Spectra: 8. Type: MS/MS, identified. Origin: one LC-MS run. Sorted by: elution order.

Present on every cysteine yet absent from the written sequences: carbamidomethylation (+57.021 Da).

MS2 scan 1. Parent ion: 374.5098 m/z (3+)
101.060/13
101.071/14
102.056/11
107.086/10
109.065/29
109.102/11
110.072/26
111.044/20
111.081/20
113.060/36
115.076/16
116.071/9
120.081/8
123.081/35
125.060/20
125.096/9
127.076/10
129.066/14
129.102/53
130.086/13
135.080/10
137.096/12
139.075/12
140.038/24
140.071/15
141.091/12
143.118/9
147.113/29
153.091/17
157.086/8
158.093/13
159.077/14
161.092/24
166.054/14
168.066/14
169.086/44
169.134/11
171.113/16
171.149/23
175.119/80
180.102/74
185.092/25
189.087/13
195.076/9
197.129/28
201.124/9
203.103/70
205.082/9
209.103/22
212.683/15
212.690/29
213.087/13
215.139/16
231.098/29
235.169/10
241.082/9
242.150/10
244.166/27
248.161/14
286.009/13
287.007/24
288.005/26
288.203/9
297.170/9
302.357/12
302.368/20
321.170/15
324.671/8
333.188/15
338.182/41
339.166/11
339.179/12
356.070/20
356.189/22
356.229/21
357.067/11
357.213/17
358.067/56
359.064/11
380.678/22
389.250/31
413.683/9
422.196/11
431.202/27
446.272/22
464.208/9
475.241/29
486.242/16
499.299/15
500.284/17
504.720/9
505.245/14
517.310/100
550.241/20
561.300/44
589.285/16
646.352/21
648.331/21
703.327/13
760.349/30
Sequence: LM(+15.99)TGNNHYR 99%
Mods: oxidation on M2 | Formula: C46H72N16O15S
Labelled peaks:
110.072  imm. H
158.093  y1-NH3
175.119  y1
197.129  b2-CH4SO
338.182  y2
380.678  y6++
422.196  y7-H2O++
431.202  y7++
475.241  y3
504.720  y8++
589.285  y4
703.327  y5
760.349  y6

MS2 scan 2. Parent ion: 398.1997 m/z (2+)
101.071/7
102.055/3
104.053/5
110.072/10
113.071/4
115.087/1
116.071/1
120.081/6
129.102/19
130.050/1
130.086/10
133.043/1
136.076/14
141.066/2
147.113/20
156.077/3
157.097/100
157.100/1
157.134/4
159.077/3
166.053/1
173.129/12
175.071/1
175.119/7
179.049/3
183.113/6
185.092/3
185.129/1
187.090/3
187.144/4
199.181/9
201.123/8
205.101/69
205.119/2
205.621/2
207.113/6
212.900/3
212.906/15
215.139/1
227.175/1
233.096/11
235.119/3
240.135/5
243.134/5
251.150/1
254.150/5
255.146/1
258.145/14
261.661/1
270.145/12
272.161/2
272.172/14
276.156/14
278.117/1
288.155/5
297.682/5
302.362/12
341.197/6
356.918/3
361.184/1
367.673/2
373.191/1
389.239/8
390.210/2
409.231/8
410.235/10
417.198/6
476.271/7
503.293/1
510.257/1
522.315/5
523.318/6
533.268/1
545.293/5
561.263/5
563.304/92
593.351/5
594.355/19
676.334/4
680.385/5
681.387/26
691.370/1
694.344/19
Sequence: TMSSLEK 99%
Mods: none | Formula: C32H58N8O13S | Protein's organism: Legionella pneumophila
Labelled peaks:
102.055  imm. E
104.053  imm. M
129.102  y1-H2O
130.086  y1-NH3
147.113  y1
205.101  a2
233.096  b2
258.145  y2-H2O
270.145  int. SSL-H2O
276.156  y2
288.155  int. SSL
389.239  y3
417.198  int. SSLE
476.271  y4
545.293  y5-H2O
563.304  y5
676.334  y6-H2O
694.344  y6

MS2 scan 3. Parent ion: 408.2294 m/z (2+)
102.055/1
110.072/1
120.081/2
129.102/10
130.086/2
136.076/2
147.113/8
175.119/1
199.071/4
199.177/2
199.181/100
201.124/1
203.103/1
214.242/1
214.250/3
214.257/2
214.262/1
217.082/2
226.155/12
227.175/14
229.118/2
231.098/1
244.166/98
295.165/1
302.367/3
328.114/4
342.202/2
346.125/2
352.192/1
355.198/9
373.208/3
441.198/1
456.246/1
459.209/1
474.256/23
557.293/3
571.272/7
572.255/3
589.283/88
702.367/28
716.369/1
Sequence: LIDTEPK 99%
Mods: none | Formula: C36H62N8O13
Labelled peaks:
102.055  imm. E
129.102  y1-H2O
130.086  y1-NH3
147.113  y1
199.071  int. DT-H2O
199.181  a2
203.103  int. TE-CO
217.082  int. DT
226.155  y2-H2O
227.175  b2
229.118  y4-NH3++
231.098  int. TE
244.166  y2
328.114  int. DTE-H2O
342.202  b3
346.125  int. DTE
355.198  y3-H2O
373.208  y3
456.246  y4-H2O
459.209  int. IDTE
474.256  y4
571.272  y5-H2O
572.255  y5-NH3
589.283  y5
702.367  y6

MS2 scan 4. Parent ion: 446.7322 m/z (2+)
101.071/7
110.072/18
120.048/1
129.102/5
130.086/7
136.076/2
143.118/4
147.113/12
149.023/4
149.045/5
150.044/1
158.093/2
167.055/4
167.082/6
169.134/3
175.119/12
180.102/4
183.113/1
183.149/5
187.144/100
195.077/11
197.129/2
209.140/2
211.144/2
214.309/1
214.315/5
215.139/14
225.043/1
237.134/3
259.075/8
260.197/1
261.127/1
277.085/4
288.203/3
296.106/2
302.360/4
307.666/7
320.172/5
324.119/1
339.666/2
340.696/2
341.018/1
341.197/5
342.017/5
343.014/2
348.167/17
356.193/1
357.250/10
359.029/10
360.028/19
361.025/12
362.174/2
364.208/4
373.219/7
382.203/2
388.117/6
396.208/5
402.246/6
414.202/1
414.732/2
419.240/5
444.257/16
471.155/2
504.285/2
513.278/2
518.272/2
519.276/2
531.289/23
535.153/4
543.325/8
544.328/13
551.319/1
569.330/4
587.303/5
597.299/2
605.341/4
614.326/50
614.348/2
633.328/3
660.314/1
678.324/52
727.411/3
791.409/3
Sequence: TLM(+15.99)ENIR 99%
Mods: oxidation on M3 | Formula: C36H65N11O13S
Labelled peaks:
158.093  y1-NH3
175.119  y1
187.144  a2
197.129  b2-H2O
215.139  b2
288.203  y2
307.666  y5-CH4SO++
339.666  y5++
362.174  b3
364.208  y6-CH4SO++
396.208  y6++
402.246  y3
414.732  precursor-CH4SO++
513.278  y4-H2O
531.289  y4
614.326  y5-CH4SO
660.314  y5-H2O
678.324  y5
727.411  y6-CH4SO
791.409  y6

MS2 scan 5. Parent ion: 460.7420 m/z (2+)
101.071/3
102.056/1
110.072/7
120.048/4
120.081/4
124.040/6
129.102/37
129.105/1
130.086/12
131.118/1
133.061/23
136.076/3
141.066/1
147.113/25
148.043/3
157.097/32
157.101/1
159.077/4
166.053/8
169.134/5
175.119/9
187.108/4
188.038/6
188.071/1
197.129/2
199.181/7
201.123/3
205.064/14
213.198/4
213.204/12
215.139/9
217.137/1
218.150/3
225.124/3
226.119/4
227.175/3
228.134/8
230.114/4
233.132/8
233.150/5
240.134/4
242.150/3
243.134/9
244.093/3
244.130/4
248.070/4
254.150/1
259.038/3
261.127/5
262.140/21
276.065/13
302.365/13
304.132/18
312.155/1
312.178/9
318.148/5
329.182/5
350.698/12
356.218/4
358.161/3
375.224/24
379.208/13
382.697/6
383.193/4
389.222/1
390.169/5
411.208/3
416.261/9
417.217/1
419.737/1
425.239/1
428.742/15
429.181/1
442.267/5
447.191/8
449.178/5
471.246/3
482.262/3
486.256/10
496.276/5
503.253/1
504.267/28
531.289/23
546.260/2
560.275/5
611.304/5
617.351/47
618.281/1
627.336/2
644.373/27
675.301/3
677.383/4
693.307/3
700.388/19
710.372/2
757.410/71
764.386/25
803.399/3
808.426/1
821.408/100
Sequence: VGM(+15.99)IELDK 99%
Mods: oxidation on M3 | Formula: C39H69N9O14S | Protein's organism: Legionella pneumophila
Labelled peaks:
102.056  imm. E
129.102  a2
130.086  y1-NH3
147.113  y1
157.097  b2
205.064  int. GM(+15.99)
215.139  int. IE-CO
225.124  int. IE-H2O
233.132  int. M(+15.99)I-CO
240.134  b3-CH4SO
243.134  int. IE
244.130  y2-H2O
261.127  int. M(+15.99)I
262.140  y2
304.132  b3
318.148  int. GM(+15.99)I
350.698  y6-CH4SO++
356.218  int. IEL
358.161  int. ELD
375.224  y3
379.208  y7-CH4SO++
382.697  y6++
389.222  a4
390.169  int. M(+15.99)IE
411.208  y7++
417.217  b4
428.742  precursor-CH4SO++
447.191  int. GM(+15.99)IE
471.246  int. IELD
482.262  b5-CH4SO
486.256  y4-H2O
503.253  int. M(+15.99)IEL
504.267  y4
546.260  b5
617.351  y5
700.388  y6-CH4SO
710.372  b7-CH4SO
757.410  y7-CH4SO
764.386  y6
803.399  y7-H2O
821.408  y7

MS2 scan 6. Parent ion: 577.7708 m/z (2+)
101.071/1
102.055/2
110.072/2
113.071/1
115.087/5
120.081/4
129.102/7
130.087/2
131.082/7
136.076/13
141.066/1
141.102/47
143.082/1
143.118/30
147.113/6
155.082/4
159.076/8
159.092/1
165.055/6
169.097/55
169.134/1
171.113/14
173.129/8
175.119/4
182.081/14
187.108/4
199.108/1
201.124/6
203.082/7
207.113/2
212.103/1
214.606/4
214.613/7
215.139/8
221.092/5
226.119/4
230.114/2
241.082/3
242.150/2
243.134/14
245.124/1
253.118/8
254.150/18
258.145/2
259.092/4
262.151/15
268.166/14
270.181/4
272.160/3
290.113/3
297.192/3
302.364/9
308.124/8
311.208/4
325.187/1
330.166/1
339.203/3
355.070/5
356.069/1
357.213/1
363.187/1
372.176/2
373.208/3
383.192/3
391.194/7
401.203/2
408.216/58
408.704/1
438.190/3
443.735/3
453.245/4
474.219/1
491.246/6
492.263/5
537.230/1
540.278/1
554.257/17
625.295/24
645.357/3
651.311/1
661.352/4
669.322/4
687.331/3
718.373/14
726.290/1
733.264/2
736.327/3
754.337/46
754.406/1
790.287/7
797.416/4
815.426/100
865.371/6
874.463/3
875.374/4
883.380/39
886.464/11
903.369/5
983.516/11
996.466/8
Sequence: ASLEEAYESR 99%
Mods: none | Formula: C48H75N13O20
Labelled peaks:
102.055  imm. E
131.082  a2
136.076  imm. Y
141.066  b2-H2O
159.076  b2
175.119  y1
245.124  y2-NH3
254.150  b3-H2O
262.151  y2
272.160  b3
330.166  int. SLE
372.176  int. LEE
373.208  a4
383.192  b4-H2O
391.194  y3
401.203  b4
537.230  y4-NH3
554.257  y4
625.295  y5
736.327  y6-H2O
754.337  y6
865.371  y7-H2O
875.374  b8-H2O
883.380  y7
996.466  y8
Probably mixed in: GLPAPGGIQSEK, 2+, precursor 577.32. Ions: y1 147.113, b2 171.113, b3 268.166, b4 339.203, y3 363.187, y4 491.246, y6 661.352, y7 718.373, y8 815.426, y9 886.464, y10 983.516

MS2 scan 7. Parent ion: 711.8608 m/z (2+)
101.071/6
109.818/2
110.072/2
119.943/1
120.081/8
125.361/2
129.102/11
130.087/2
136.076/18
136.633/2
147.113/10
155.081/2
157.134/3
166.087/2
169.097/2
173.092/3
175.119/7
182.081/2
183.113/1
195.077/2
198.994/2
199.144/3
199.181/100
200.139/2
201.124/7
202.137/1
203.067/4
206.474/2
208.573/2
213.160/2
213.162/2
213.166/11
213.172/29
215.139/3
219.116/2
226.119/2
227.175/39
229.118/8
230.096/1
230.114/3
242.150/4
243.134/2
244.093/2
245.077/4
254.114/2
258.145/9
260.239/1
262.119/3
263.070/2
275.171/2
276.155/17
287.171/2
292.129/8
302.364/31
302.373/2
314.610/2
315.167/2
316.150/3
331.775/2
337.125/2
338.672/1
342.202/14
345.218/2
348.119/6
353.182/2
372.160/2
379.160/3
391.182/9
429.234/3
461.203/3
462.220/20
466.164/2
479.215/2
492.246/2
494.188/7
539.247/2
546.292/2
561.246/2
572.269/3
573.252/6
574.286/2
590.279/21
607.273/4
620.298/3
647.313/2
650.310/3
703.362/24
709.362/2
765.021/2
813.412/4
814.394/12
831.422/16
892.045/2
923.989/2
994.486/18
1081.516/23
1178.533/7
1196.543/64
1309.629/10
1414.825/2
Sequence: ILDSYQLQADEK 99%
Mods: none | Formula: C62H99N15O23
Labelled peaks:
101.071  imm. Q
129.102  y1-H2O
130.087  y1-NH3
136.076  imm. Y
147.113  y1
199.181  a2
201.124  int. LD-CO
203.067  int. DS
227.175  b2
229.118  int. LD
242.150  int. QL
245.077  int. DE
258.145  y2-H2O
276.155  y2
292.129  int. YQ
316.150  int. LDS
342.202  b3
379.160  int. SYQ
391.182  y3
429.234  b4
462.220  y4
479.215  int. LDSY
492.246  int. SYQL
494.188  int. DSYQ
572.269  y5-H2O
573.252  y5-NH3
574.286  b5-H2O
590.279  y5
703.362  y6
813.412  y7-H2O
814.394  y7-NH3
831.422  y7
994.486  y8
1081.516  y9
1178.533  y10-H2O
1196.543  y10
1309.629  y11

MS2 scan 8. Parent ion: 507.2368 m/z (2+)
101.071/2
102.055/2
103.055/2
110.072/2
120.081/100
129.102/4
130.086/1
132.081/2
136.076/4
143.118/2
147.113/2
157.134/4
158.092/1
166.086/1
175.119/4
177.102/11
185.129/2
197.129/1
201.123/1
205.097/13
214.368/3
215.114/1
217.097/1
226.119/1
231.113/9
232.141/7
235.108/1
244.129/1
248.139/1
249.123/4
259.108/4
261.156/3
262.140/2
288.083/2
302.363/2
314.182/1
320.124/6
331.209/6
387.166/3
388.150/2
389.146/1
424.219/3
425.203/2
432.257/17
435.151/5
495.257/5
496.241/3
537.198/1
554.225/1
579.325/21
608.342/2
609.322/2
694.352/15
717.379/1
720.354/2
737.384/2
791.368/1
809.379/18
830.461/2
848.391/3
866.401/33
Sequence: FGDDFTVGR 99%
Mods: none | Formula: C45H64N12O15 | Protein's organism: Legionella pneumophila
Labelled peaks:
120.081  imm. F
158.092  y1-NH3
175.119  y1
177.102  a2
201.123  int. TV
205.097  b2
215.114  y2-NH3
231.113  int. FT-H2O
232.141  y2
249.123  int. FT
288.083  int. GDD
314.182  y3-NH3
320.124  b3
331.209  y3
432.257  y4
435.151  b4
579.325  y5
694.352  y6
791.368  y7-H2O
809.379  y7
848.391  y8-H2O
866.401  y8

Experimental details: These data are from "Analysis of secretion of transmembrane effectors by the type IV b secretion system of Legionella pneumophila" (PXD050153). Sample source (organism): Legionella pneumophila. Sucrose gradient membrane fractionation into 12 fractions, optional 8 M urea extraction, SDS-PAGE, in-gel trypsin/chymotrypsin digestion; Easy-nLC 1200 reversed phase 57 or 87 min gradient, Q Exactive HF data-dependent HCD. Proteolysis: trypsin. Dissociation method: HCD.